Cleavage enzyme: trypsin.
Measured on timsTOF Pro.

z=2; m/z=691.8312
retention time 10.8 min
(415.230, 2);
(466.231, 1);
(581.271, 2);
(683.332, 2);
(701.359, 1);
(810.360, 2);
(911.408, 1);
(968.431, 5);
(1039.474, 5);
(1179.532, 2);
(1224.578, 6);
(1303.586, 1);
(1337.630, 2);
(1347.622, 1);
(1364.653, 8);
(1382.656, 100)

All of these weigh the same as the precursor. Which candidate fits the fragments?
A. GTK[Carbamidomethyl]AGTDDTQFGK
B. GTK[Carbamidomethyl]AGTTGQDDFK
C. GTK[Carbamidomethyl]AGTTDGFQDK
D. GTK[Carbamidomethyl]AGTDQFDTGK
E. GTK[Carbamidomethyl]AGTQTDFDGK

E, which is GTK[Carbamidomethyl]AGTQTDFDGK. Ion matches (b and y): 7 for A, 6 for B, 6 for C, 7 for D and 9 for E.

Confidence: very likely
Peaks accounted for: 415.230 -> b4 | 466.231 -> y4 | 581.271 -> b11-H2O++ | 701.359 -> b7 | 810.360 -> y7 | 911.408 -> y8 | 968.431 -> y9 | 1039.474 -> y10 | 1179.532 -> b11 | 1224.578 -> y11 | 1382.656 -> parent